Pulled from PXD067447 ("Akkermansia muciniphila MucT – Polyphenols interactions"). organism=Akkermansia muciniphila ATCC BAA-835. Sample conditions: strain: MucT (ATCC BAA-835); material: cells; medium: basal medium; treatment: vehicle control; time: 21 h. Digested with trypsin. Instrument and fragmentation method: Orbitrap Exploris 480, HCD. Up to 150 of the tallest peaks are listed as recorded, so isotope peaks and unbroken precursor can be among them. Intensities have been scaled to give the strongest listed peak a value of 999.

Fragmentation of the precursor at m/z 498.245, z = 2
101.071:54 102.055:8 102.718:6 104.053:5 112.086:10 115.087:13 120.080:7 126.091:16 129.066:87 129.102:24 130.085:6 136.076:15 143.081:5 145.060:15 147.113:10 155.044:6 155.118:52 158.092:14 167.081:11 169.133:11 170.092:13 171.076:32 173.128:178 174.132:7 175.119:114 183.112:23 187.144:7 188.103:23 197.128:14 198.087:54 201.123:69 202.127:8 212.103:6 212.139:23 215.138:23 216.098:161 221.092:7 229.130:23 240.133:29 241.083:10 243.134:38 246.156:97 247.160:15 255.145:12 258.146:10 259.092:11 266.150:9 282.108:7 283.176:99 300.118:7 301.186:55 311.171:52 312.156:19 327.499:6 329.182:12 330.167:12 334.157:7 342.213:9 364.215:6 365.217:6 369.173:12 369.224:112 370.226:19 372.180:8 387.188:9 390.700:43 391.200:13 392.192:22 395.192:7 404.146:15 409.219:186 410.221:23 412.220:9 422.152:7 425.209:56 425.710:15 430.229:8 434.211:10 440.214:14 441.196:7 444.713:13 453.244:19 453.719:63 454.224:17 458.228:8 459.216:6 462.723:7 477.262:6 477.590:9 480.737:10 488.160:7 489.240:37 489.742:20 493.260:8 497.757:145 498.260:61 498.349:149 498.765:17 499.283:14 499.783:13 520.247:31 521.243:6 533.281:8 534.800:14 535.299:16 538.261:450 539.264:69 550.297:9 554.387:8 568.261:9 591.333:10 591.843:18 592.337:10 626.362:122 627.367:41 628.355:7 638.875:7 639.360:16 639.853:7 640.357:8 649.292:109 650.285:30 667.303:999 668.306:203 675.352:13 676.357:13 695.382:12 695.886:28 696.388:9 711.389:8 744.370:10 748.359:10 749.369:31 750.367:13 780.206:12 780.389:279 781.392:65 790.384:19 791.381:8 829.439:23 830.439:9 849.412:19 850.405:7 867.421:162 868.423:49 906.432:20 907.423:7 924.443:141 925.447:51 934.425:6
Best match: AGSLEEYAR - 0.99
PTMs: none
Chemical formula: C42H66N12O16
Monoisotopic mass: 994.4720 Da
Bonds covered: 8 of 8
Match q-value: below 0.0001
Protein: 1,4-alpha-glucan branching enzyme (Amuc_1751, B2UML3)
Residues: 41-49
Precursor neutral mass: 994.475 Da
Residues the ladder does not order: none
Ion assignments:
a2	101.071
imm. E	102.055
imm. R-NH3	112.086
b2	129.066
imm. Y	136.076
int. GS	145.060
y1-NH3	158.092
int. SL-CO	173.128
int. SL-CO+i	174.132
y1	175.119
int. SL-H2O	183.112
a3	188.103
b3-H2O	198.087
int. SL	201.123
int. SL+i	202.127
int. LE-CO	215.138
b3	216.098
y2-NH3	229.130
int. GSL-H2O	240.133
int. EE-H2O	241.083
int. LE	243.134
y2	246.156
y2+i	247.160
int. GSL	258.146
int. EE	259.092
a4	301.186
b4-H2O	311.171
int. SLE-H2O	312.156
b4	329.182
int. SLE	330.167
y5²⁺	334.157
int. GSLE	387.188
y6²⁺	390.700
y6²⁺+i	391.200
y3-NH3	392.192
int. EEY-H2O	404.146
y3	409.219
y3+i	410.221
int. EEY	422.152
y7-H2O²⁺	425.209
y7-H2O²⁺+i	425.710
a5	430.229
y7²⁺	434.211
b5-H2O	440.214
y8-H2O²⁺	453.719
y8-H2O²⁺+i	454.224
b5	458.228
y8²⁺	462.723
precursor-H2O²⁺	489.240
precursor-H2O²⁺+i	489.742
y4-H2O	520.247
y4	538.261
y4+i	539.264
y5-H2O	649.292
y5	667.303
y5+i	668.306
y6	780.389
y6+i	781.392
y7-H2O	849.412
y7	867.421
y7+i	868.423
y8-H2O	906.432
y8-NH3	907.423
y8	924.443
y8+i	925.447